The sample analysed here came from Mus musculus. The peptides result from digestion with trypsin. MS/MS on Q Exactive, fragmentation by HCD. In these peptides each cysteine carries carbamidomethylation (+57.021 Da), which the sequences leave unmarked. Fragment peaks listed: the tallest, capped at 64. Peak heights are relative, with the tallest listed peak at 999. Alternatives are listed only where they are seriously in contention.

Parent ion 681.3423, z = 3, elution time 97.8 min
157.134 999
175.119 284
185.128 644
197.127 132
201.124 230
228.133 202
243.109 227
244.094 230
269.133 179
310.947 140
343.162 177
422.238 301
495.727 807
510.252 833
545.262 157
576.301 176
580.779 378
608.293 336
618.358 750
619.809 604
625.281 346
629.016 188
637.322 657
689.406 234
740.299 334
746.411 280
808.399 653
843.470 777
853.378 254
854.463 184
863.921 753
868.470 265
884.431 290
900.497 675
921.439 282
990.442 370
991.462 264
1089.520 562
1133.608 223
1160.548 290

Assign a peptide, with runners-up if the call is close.
ALNQDQVIAVHIDN(deam)GFMR - almost certain

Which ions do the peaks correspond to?
157.134 = a2; 175.119 = y1; 185.128 = b2; 228.133 = int. LN; 243.109 = int. NQ; 244.094 = int. QD; 343.162 = int. DQV; 495.727 = y8^2; 510.252 = y4; 545.262 = y9^2; 580.779 = y10^2; 625.281 = y5; 637.322 = y11^2; 740.299 = y6; 808.399 = y14^2; 853.378 = y7; 863.921 = y15-17^2; 990.442 = y8; 1089.520 = y9; 1160.548 = y10

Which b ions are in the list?
b2.

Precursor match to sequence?
The theoretical value, m/z 681.3423, yields a relative error of 0.0 ppm.